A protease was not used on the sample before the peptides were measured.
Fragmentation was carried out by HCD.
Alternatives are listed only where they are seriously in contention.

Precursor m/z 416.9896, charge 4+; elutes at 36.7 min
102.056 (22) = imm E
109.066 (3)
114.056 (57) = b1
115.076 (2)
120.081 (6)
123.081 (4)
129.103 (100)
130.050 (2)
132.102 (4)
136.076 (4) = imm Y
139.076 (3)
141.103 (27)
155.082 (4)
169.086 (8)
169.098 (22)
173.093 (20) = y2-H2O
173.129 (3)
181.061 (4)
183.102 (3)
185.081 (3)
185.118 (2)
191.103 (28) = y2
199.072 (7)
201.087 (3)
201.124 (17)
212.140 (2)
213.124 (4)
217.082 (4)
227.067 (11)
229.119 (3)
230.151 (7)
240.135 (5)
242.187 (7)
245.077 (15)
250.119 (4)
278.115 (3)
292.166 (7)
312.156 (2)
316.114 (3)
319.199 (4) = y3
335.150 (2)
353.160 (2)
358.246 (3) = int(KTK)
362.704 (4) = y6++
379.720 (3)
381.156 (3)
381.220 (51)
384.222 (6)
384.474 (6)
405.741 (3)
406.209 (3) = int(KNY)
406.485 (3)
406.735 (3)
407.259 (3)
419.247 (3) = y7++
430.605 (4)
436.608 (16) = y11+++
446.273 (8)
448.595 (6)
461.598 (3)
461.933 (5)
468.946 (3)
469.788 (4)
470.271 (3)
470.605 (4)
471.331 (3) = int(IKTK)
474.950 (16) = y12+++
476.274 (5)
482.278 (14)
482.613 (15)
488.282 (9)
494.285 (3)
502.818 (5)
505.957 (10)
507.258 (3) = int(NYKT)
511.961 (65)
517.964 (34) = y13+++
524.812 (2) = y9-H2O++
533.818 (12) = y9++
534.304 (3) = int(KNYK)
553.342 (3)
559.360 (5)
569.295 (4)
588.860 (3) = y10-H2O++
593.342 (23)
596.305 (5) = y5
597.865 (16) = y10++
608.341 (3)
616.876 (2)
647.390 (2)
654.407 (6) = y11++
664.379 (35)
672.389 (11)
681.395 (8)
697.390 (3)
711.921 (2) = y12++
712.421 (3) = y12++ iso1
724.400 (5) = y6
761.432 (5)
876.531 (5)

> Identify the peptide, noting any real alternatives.
[Acetyl]-AEDIKTKIKNYKTA
Confidence: firm